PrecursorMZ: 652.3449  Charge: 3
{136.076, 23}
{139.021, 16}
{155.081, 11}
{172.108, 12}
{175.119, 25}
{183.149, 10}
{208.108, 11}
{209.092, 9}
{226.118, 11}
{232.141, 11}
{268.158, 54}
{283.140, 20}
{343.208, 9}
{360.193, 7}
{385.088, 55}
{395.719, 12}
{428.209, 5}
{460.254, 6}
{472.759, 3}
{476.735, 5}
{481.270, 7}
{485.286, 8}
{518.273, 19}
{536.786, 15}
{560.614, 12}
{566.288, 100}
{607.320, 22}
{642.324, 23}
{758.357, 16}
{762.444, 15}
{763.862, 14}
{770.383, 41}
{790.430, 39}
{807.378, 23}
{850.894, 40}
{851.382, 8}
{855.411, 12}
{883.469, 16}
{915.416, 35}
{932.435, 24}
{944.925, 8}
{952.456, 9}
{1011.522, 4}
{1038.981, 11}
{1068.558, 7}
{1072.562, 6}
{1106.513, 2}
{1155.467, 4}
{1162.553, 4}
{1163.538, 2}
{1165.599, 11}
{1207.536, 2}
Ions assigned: 175.119 -> y1 +R | 343.208 -> y3 +PA | 172.108 -> y3^2 | 607.320 -> y5 +TY | 770.383 -> y6 +Y | 883.469 -> y7 +I | 1011.522 -> y8 +Q | 1165.599 -> y10 +PG | 790.430 -> b8 | 395.719 -> b8^2 | 472.759 -> b10^2 +PG | 1072.562 -> b11 +Q | 536.786 -> b11^2 | 226.118 -> internal APG | 283.140 -> internal PGQ | 136.076 -> imm(Y)
Possible identities:
1. THRGPGLAPGQIYTYPAR: very likely
Modified residues: none
Chemical formula: C88H135N27O24
Theoretical neutral mass: 1954.0173 Da
Error: -2.3 ppm
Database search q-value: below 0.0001
Protein: Zinc finger protein neuro-d4 (Dpf1, Q9QX66)
Protein positions: 59-76
Organism: Mus musculus
Neutral mass: 1954.013 Da
Residues the ladder does not order: T1-A8, P9-G10, T14-Y15, P16-A17

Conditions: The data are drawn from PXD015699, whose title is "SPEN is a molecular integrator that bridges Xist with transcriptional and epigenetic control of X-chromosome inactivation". The specimen is from Mus musculus. Experimental condition: material: nuclear extract; extract: GFP-trap immunoprecipitate. The protease here was trypsin. MS2 spectra: HCD, acquired on Q Exactive HF-X.